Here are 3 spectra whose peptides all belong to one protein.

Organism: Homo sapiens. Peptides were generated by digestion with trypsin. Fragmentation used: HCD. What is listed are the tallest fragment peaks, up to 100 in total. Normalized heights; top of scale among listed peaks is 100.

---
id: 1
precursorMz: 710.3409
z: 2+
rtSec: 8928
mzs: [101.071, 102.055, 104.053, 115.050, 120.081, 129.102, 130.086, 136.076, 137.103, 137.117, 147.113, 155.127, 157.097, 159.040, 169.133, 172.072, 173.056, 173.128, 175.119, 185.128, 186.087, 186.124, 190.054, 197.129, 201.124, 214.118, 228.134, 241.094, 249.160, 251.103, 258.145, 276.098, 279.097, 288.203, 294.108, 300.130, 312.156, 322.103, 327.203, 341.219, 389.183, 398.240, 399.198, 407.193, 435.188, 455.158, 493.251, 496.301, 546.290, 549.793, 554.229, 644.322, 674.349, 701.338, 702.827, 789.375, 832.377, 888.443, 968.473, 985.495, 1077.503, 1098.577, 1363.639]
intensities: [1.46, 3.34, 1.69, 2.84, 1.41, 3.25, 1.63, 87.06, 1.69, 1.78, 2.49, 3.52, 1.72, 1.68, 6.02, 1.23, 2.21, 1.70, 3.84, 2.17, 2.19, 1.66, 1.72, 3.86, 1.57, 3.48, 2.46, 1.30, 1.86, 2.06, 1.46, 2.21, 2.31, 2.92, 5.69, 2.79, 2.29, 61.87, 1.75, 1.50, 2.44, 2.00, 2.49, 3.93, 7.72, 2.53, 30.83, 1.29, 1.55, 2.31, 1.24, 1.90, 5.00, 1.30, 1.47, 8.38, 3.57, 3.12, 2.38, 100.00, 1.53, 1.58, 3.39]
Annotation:
  175.119 y_1
  288.203 y_2
  546.290 y_4
  674.349 y_5
  789.375 y_6
  888.443 y_7
  985.495 y_8
  493.251 y_8^2+
  1098.577 y_9
  549.793 y_9^2+
  159.040 b_1
  322.103 b_2
  435.188 b_3
  968.473 y_8-NH3
  294.108 a_2
  407.193 a_3
  701.338 precursor-H2O^2+
  169.133 PV-CO internal
  197.129 PV internal
  312.156 PVD internal
  101.071 imm Q
  102.055 imm E
  136.076 imm Y
Proposed peptide: [+43.0058]-DYIPVDQEELR
Est. probability: 0.99

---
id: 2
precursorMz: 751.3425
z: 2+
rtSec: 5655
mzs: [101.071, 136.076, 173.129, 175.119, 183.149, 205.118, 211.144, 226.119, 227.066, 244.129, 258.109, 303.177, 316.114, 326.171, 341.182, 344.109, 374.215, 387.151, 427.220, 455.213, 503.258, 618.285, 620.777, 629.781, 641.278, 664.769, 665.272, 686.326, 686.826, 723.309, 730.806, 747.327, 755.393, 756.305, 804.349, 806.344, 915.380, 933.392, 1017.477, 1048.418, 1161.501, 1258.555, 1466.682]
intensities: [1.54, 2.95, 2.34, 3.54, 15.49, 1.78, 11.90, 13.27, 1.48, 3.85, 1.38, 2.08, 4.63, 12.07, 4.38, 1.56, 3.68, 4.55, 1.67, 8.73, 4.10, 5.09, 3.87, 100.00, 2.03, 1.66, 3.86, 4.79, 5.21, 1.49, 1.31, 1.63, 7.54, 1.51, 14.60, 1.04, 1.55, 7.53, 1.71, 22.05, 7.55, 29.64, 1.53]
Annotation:
  175.119 y_1
  303.177 y_2
  374.215 y_3
  503.258 y_4
  618.285 y_5
  747.327 y_6
  804.349 y_7
  933.392 y_8
  1048.418 y_9
  1161.501 y_10
  1258.555 y_11
  629.781 y_11^2+
  686.326 y_12^2+
  244.129 b_2
  341.182 b_3
  915.380 y_8-H2O
  620.777 y_11-H2O^2+
  226.119 b_2-H2O
  183.149 IP-CO internal
  211.144 IP internal
  316.114 EGE internal
  326.171 PLD internal
  455.213 PLDE internal
  641.278 PLDEGE internal
  101.071 imm Q
  686.826 y_12^2+ M+1
Proposed peptide: [+43.0058]-SIPLDEGEDEAQR
Est. probability: 0.99

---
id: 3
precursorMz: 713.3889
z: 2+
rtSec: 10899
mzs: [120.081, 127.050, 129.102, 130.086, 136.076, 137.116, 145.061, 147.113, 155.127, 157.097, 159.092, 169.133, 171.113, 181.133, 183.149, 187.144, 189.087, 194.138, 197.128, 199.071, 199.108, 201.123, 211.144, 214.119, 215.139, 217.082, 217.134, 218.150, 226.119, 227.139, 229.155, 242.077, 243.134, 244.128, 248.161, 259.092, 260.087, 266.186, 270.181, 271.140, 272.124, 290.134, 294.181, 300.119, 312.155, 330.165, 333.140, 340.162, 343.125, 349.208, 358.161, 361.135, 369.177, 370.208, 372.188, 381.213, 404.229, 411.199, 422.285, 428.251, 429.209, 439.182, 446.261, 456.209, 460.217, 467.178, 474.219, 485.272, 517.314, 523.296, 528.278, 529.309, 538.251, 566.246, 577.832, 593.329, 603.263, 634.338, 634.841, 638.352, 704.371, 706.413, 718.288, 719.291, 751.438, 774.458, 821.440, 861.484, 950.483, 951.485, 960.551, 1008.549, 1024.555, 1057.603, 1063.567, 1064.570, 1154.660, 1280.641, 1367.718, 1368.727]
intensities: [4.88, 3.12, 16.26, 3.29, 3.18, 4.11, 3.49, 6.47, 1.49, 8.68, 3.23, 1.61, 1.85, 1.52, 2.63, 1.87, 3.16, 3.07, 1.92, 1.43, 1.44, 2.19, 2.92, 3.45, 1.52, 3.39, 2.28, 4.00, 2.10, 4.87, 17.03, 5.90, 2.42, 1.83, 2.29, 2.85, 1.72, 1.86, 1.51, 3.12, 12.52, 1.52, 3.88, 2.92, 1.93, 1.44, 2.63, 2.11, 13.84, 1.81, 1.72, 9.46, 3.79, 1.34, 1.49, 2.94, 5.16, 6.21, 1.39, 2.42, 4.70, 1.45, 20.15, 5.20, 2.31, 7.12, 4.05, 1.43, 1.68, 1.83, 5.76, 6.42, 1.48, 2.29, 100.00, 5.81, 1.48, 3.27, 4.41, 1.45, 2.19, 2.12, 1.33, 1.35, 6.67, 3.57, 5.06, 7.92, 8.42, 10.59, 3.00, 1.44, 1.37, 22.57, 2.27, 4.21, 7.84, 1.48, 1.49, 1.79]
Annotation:
  147.113 y_1
  218.150 y_2
  404.229 y_3
  517.314 y_4
  774.458 y_7
  861.484 y_8
  960.551 y_9
  1057.603 y_10
  529.309 y_10^2+
  1154.660 y_11
  577.832 y_11^2+
  272.124 b_2
  369.177 b_3
  129.102 y_1-H2O
  130.086 y_1-NH3
  201.123 y_2-NH3
  244.128 a_2
  294.181 PPV internal
  381.213 PPVS internal
  159.092 imm W
Proposed peptide: [+43.0058]-DLPPVSGSIIWAK
Est. probability: 0.99

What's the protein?
Cytoplasmic dynein 1 heavy chain 1 (DYNC1H1, Q14204).